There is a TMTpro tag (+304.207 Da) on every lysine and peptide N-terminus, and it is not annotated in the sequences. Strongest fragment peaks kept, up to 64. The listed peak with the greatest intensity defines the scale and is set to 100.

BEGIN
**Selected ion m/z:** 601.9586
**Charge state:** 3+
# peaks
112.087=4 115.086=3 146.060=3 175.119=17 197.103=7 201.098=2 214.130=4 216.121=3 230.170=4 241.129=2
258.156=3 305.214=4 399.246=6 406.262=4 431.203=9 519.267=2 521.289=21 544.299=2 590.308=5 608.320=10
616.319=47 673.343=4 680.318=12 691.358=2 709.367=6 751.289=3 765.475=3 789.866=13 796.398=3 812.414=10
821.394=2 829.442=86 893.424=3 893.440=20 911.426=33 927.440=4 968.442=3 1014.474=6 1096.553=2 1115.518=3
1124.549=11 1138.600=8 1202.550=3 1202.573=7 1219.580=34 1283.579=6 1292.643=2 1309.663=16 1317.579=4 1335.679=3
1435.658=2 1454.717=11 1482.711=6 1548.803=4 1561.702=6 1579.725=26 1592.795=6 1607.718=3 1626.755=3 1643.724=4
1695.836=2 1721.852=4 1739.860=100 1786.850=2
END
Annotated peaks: imm(R-NH3) (112.087), y1 (175.119), y2-CH4SO (258.156), intact tag (305.214), b1 (406.262), y4-CH4SO (519.267), b2 (521.289), b3-H2O (590.308), b3 (608.320), y5-CH4SO (616.319), y5 (680.318), b4-H2O (691.358), b4 (709.367), b5 (796.398), y7-CH4SO (829.442), b6-H2O (893.424), y7 (893.440), b6 (911.426), b7 (968.442), a8 (1096.553), b8 (1124.549), y11-CH4SO (1219.580), y11 (1283.579), b10 (1292.643), a11 (1454.717), b11 (1482.711)
Putative IDs:
- TDSTSDGRPAW[Trp->Kynurenin]M[Oxidation]R (good, 90%)
Modified residues: oxidation to kynurenine on W11 and oxidation on M12
Molecular formula: C67[13C]7H119N21[15N]2O27S
Monoisotopic mass: 1802.8542 Da
Precursor mass error: -0.1 ppm
Backbone bonds with an ion: 11 of 12
Source protein: Cytoplasmic dynein 1 heavy chain 1 (Dync1h1, Q9JHU4)
Protein positions: 4364-4376
Species: Mus musculus

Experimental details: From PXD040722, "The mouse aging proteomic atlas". The biological source of the sample is Mus musculus. Protease for the digest: trypsin. The mass spectrometer was Orbitrap Fusion Lumos.